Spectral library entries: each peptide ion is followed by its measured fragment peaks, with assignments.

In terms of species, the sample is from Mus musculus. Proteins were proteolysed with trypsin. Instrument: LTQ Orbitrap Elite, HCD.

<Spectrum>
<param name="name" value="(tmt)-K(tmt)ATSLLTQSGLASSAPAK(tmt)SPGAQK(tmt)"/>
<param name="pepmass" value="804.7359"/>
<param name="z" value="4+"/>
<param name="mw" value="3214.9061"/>
<x>101.071 110.072 119.082 228.099 230.115 230.171 248.182 258.145 376.277 380.261 409.778 423.278 423.778 466.322 479.823 480.320 504.338 522.863 526.357 536.862 565.380 572.315 573.390 573.892 575.374 578.381 587.381 595.900 613.388 632.395 637.418 642.413 651.415 653.377 658.467 670.917 671.419 684.429 685.921 694.933 706.936 714.436 715.428 723.442 729.448 750.454 762.760 771.465 779.984 793.970 815.506 816.483 829.487 838.475 846.547 914.539 931.640 958.060 959.635 1072.732 1173.760 1184.700 1186.712 1341.826</x>
<rel_int>0.19 0.18 0.07 0.08 0.12 1.00 0.24 0.11 0.25 0.12 0.13 0.07 0.62 0.55 0.11 0.83 0.14 0.15 0.07 0.76 0.14 0.07 0.07 0.07 0.07 0.24 0.55 0.14 0.11 0.10 0.14 0.13 0.30 0.07 0.07 0.07 0.67 0.07 0.09 0.21 0.16 0.20 0.07 0.30 0.68 0.17 0.12 0.11 0.08 0.27 0.07 0.38 0.29 0.08 0.17 0.15 0.11 0.16 0.27 0.17 0.16 0.09 0.13 0.17</rel_int>
<assignment>"imm Q" "" "" "" "int. TQ" "whole tag" "" "int. SGL" "y1" "b3++" "" "" "b4++" "" "" "b5++" "y2" "" "int. PAK(tmt)" "b6++" "" "" "" "" "y3" "b7-H2O++" "b7++" "" "int. PAK(tmt)S" "y4" "" "b8-H2O++" "b8++" "" "b2" "" "y9++" "" "b9-H2O++" "b9++" "y10++" "b10-H2O++" "" "b10++" "y5" "y11++" "" "b11-NH3++" "b11++" "y12++" "b12++" "y6" "y13++" "" "b4" "y15++" "a5" "y16++" "b5" "" "b7" "" "" "y9"</assignment>
</Spectrum>
Confidence: high

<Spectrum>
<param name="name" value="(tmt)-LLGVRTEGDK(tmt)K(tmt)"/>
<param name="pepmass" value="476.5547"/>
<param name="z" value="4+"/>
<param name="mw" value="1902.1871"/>
<x>102.055 110.072 112.087 115.087 120.081 158.130 175.120 176.160 188.161 230.171 248.181 315.260 343.255 367.773 376.275 384.770 453.295 456.339 473.329 513.362 516.322 517.818 518.320 524.855 525.289 558.679 559.017 568.339 569.355 575.415 576.416 576.689 577.021 577.344 577.692 582.364 582.696 583.030 585.840 586.340 592.367 612.435 634.876 636.379 637.877 694.413 694.911 695.412 702.413 702.921 716.425 758.956 759.461 785.964 786.467 793.979 794.480 794.979 796.497 798.494 978.551 1429.821 1431.823 1432.834</x>
<rel_int>0.06 0.25 0.08 0.07 0.08 0.07 0.09 0.09 0.09 1.00 0.07 0.10 0.23 0.08 0.18 0.07 0.14 0.11 0.07 0.34 0.10 0.07 0.10 0.06 0.06 0.07 0.15 0.16 0.07 0.06 0.09 0.07 0.12 0.12 0.08 0.28 0.57 0.94 0.10 0.11 0.06 0.09 0.11 0.11 0.09 0.07 0.08 0.10 0.07 0.07 0.08 0.07 0.12 0.12 0.17 0.15 0.32 0.38 0.08 0.10 0.09 0.06 0.06 0.06</rel_int>
<assignment>"imm E" "" "imm R-NH3" "" "" "" "" "" "" "whole tag" "" "a1" "b1" "" "y1" "b5++" "y4++" "b2" "" "b3" "" "y5++" "" "" "" "" "" "y6++" "" "" "" "" "" "" "" "" "" "" "b9++" "b9++ isotope" "" "b4" "" "" "y7-NH3++" "" "" "" "" "" "" "" "" "" "" "" "" "" "" "" "" "" "" ""</assignment>
</Spectrum>
Confidence: high

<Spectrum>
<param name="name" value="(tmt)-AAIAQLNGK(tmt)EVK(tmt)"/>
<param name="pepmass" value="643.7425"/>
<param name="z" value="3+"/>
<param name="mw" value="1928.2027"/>
<x>101.071 106.050 110.071 143.082 157.097 157.134 159.134 167.082 176.160 177.088 185.092 186.153 188.160 200.104 214.119 229.169 230.171 238.119 248.181 256.130 273.213 301.208 313.244 317.201 330.271 344.250 372.245 376.276 386.260 418.251 457.335 475.346 485.329 503.341 509.838 531.335 556.366 567.354 573.394 604.389 630.404 656.432 684.425 687.425 722.951 723.450 767.937 797.510 815.513 851.031 860.544 878.031 886.047 886.547 889.040 912.536 975.578 1018.678 1132.699 1133.705 1287.751 1612.954 1613.970 1616.936</x>
<rel_int>0.04 0.04 0.13 0.04 0.04 0.03 0.06 0.05 0.09 0.03 0.05 0.03 0.10 0.03 0.06 0.03 1.00 0.05 0.25 0.06 0.11 0.19 0.03 0.03 0.04 0.08 0.31 0.16 0.05 0.12 0.09 0.08 0.21 0.05 0.16 0.14 0.16 0.04 0.03 0.06 0.06 0.04 0.14 0.08 0.03 0.04 0.04 0.05 0.04 0.03 0.08 0.05 0.10 0.20 0.03 0.06 0.04 0.03 0.03 0.04 0.04 0.05 0.08 0.03</rel_int>
<assignment>"imm Q" "" "" "" "" "" "" "" "" "" "" "" "" "" "" "" "whole tag" "" "" "" "a1" "b1" "" "" "" "a2" "b2" "y1" "" "" "a3" "y2" "b3" "" "y5++" "" "b4" "" "" "y3" "" "a5" "b5" "y8++" "y9++" "y9++ isotope" "" "b6" "" "" "" "" "" "" "" "" "" "" "" "" "" "" "" ""</assignment>
</Spectrum>
Confidence: high

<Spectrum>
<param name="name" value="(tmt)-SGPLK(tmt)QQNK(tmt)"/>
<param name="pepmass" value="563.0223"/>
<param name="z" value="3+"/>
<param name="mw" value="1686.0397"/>
<x>101.071 102.055 110.071 112.076 136.076 156.123 159.134 173.150 175.120 175.157 176.160 186.153 188.160 229.167 230.171 248.182 289.208 313.244 317.203 330.270 374.226 376.276 386.262 407.263 470.288 473.329 477.826 484.764 490.319 491.826 527.344 535.343 556.363 557.351 584.359 585.372 601.380 618.378 656.893 657.423 665.398 685.929 686.422 729.431 729.954 746.437 749.405 756.449 764.464 764.965 765.465 783.493 911.553 912.540 945.576 966.487 1039.605 1154.651 1212.731 1213.718 1299.755 1353.770 1370.801 1376.807</x>
<rel_int>0.04 0.06 0.12 0.20 0.06 0.03 0.07 0.04 0.09 0.05 0.09 0.03 0.15 0.04 1.00 0.06 0.04 0.03 0.08 0.08 0.07 0.13 0.04 0.03 0.03 0.04 0.03 0.04 0.09 0.10 0.06 0.05 0.05 0.05 0.04 0.03 0.04 0.09 0.05 0.05 0.04 0.08 0.04 0.08 0.03 0.09 0.03 0.10 0.04 0.42 0.44 0.07 0.05 0.03 0.03 0.04 0.04 0.03 0.05 0.04 0.06 0.05 0.26 0.08</rel_int>
<assignment>"imm Q" "" "" "" "" "" "" "" "" "" "" "" "" "" "whole tag" "" "a1" "" "b1" "" "b2" "y1" "" "" "" "" "" "" "y2" "" "" "b6++" "a4" "parent-NH3+++" "b4" "" "" "y3" "" "y7++" "" "y8++" "" "" "" "y4" "" "" "" "" "" "" "" "" "" "" "" "" "" "" "" "" "" ""</assignment>
</Spectrum>
Confidence: high

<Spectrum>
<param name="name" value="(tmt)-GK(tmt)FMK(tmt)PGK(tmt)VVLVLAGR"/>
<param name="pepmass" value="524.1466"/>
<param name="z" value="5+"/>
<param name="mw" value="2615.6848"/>
<x>110.072 112.087 116.071 156.123 158.093 175.119 213.161 215.115 230.171 248.181 286.152 303.179 416.263 427.279 458.329 467.336 491.080 498.077 498.328 515.332 526.348 526.596 546.021 551.116 551.368 553.342 559.926 561.347 562.855 579.378 597.391 598.392 602.065 602.734 611.392 615.396 615.648 615.900 616.150 616.400 623.404 628.416 640.419 649.422 649.756 663.772 669.445 701.462 727.485 734.485 744.809 767.146 767.485 769.157 769.492 826.562 833.147 888.617 889.612 891.629 1071.677 1075.687 1076.180 1182.776</x>
<rel_int>0.07 0.06 0.06 0.10 0.09 0.21 0.05 0.08 0.39 0.06 0.06 0.08 0.18 0.05 0.07 0.06 0.07 0.16 0.06 0.15 0.17 0.10 0.05 0.09 0.08 0.05 0.08 0.05 0.07 0.08 0.05 0.07 0.06 0.05 0.09 0.21 0.42 0.60 1.00 0.76 0.05 0.19 0.07 0.06 0.09 0.05 0.18 0.06 0.15 0.06 0.05 0.05 0.16 0.22 0.51 0.09 0.07 0.08 0.14 0.07 0.06 0.06 0.13 0.05</rel_int>
<assignment>"" "imm R-NH3" "" "" "y1-NH3" "y1" "" "y2-NH3" "whole tag" "" "y3-NH3" "y3" "y4" "b5+++" "" "" "" "" "" "y5" "" "" "" "" "" "" "" "" "" "" "" "" "" "" "y6-NH3" "" "" "" "" "" "" "y6" "b5++" "" "" "b10+++" "y11++" "b11+++" "y7" "b12+++" "" "" "" "" "" "y8" "" "" "" "" "" "" "" ""</assignment>
</Spectrum>
Confidence: high